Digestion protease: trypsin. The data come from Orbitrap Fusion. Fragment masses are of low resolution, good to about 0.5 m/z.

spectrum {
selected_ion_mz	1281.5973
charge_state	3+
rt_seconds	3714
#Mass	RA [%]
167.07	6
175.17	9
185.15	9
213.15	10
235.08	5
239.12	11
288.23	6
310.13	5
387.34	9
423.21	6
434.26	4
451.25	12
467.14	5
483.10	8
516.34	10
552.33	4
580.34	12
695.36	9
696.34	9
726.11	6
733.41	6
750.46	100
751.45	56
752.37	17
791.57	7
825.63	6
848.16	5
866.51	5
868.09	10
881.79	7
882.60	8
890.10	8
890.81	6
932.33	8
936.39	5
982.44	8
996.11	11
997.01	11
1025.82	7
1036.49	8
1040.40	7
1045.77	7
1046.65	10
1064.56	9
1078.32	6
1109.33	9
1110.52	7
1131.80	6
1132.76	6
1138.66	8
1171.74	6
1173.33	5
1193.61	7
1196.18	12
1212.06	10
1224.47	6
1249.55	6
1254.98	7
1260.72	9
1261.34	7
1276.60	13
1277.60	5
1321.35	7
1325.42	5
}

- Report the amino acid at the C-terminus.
  Arginine, R.

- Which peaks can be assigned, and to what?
  y1 +R at 175.17, y2 +L at 288.23, y3 +V at 387.34, y4 +E at 516.34, y6 +PH at 750.46, y8 +AD at 936.39, y10 +GA at 1064.56, y11 +E at 1193.61, y20(2+) at 1109.33, b2 +VI at 213.15, b4 +TH at 451.25, b5 +E at 580.34, b6 +D at 695.36, b9 +GTE at 982.44, b11 +GV at 1138.66, b19(2+) at 996.11, y6-NH3 at 733.41, y10-H2O at 1046.65, b20-H2O(2+) at 1036.49, a2 at 185.15, a5 at 552.33, y6 isotope at 751.45

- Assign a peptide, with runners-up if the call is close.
  VITHEDGTEGVLSDGDHVEVGDQLM(ox)EGAADPHEVLR (prob. 0.99)